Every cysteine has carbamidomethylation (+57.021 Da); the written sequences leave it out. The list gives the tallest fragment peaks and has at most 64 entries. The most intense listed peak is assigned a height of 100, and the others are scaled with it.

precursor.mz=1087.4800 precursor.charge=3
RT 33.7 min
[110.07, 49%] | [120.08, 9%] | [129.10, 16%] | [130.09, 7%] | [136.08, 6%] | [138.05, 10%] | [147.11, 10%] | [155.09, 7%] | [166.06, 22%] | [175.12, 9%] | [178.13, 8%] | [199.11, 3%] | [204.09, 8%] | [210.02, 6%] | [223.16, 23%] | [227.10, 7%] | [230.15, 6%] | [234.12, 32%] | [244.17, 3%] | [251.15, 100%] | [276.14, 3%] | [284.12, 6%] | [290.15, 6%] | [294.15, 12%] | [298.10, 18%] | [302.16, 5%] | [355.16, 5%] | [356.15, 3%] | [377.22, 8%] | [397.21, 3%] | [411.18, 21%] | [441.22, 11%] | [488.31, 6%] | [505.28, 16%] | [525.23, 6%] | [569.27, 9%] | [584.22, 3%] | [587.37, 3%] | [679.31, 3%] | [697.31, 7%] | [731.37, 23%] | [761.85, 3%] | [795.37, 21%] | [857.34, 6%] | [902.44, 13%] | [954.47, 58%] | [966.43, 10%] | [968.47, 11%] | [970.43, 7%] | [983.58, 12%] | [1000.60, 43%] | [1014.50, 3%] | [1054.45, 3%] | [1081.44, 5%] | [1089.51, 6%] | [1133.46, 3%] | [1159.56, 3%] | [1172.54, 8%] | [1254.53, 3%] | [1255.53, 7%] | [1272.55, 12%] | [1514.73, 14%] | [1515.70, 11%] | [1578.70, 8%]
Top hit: LHCNTACLTNSIHCPEEASVGNPEGAFM[+15.9949]K [almost certain]
Modifications: oxidation on M28
Calculated monoisotopic mass: 3259.4155 Da
Precursor error: +0.8 ppm
From protein: Leucine-rich repeat-containing protein 37B (LRRC37B, Q96QE4)
Organism: Homo sapiens
Neutral mass: 3259.418 Da
Peaks accounted for:
ion	m/z
y1 +K	147.11
y2 +M[+15.9949]	294.15
y3 +F	441.22
y5 +GA	569.27
y7 +PE	795.37
y9 +GN	966.43
y15	1578.70
b2 +LH	251.15
b3 +C	411.18
b4 +N	525.23
b6 +TA	697.31
b7 +C	857.34
b8 +L	970.43
b11 +TNS	1272.55
b13^2 +IH	761.85
y1-H2O	129.10
y1-NH3	130.09
y2-CH4SO	230.15
y2-H2O	276.14
y3-CH4SO	377.22
y5-CH4SO	505.28
y7-CH4SO	731.37
y9-CH4SO	902.44
b6-H2O	679.31
b9-NH3	1054.45
b11-H2O	1254.53
b11-NH3	1255.53
a2	223.16
int PE-CO	199.11
int PE	227.10
int PEG	284.12
int HC	298.10
int PEGA	355.16
imm. H	110.07
imm. F	120.08

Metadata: The sample derives from Homo sapiens. The sample: material: ejaculated spermatozoa. The digesting enzyme was trypsin. Fragmentation type: HCD.